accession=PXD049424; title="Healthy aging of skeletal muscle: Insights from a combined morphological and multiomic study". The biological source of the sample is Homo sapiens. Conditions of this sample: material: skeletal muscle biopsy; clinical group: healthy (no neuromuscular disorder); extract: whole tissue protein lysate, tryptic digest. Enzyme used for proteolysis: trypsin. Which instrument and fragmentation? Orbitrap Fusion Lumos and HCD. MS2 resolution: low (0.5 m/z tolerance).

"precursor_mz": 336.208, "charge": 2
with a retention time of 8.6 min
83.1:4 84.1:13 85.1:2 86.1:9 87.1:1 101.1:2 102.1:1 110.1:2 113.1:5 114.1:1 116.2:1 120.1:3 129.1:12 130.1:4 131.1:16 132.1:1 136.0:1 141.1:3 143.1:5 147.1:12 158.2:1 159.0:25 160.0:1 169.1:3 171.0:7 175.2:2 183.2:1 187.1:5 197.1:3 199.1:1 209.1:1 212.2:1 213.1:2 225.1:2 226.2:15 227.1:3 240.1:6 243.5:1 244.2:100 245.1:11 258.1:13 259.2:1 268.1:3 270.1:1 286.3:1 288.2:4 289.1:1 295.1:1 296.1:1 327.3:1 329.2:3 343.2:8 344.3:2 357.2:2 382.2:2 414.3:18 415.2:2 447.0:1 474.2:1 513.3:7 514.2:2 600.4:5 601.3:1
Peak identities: 244.2 (y2), 159.0 (b2), 414.3 (y4), 131.1 (a2), 226.2 (y2-H2O), 258.1 (b3), 129.1 (y1-H2O), 147.1 (y1), 343.2 (y3), 513.3 (y5), 240.1 (b3-H2O), 600.4 (y6), 329.2 (b4), 141.1 (b2-H2O), 415.2 (y4 M+1), 514.2 (y5 M+1), 601.3 (y6 M+1)
Ranked matches:
1. ASVAVPK (confidence 0.99)
Monoisotopic mass: 670.4014 Da
Cleavages seen: 6 of 6
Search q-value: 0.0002
Protein's organism: Homo sapiens
Observed mass: 670.401 Da